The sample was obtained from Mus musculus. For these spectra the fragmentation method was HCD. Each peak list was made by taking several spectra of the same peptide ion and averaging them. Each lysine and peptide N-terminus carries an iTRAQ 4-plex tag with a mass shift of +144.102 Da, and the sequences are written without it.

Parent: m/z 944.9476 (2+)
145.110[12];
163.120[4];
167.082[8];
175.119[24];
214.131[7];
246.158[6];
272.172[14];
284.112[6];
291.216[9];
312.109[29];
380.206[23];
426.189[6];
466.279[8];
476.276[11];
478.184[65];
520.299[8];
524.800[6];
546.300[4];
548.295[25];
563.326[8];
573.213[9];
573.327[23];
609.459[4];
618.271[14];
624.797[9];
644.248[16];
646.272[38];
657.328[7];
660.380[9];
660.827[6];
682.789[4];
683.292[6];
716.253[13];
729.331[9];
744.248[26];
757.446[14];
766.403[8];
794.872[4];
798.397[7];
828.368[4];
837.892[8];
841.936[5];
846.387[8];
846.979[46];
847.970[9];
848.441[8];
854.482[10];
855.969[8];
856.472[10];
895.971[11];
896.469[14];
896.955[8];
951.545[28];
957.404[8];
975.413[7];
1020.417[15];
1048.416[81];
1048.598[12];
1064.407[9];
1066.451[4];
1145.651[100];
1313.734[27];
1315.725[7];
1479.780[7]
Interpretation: S(ph)PS(ph)PAPPPPPPPPPPR
Estimated confidence: near certain, 99%
PTMs: phosphorylation on S1 and phosphorylation on S3 | Chemical formula: C79[13C]3H127N20[15N]O26P2 | Calculated mass: 1887.8807 Da | Matched intensity: 53% | Bonds covered: 12 of 15
Peak labels: {"intact tag": 145.11, "y1": 175.12, "y2": 272.17, "a1": 284.11, "b1": 312.11, "y4": 466.28, "y9^2+": 476.28, "b3-H3PO4": 478.18, "y10^2+": 524.80, "y5-NH3": 546.30, "y5": 563.33, "y11^2+": 573.33, "b5-H3PO4": 646.27, "y6": 660.38, "a5": 716.25, "b5": 744.25, "y7": 757.45, "y8": 854.48, "parent-H3PO4^2+": 895.97, "parent-H3PO4^2+ isotope": 896.47, "y9": 951.55, "y10": 1048.60, "y11": 1145.65, "y13": 1313.73}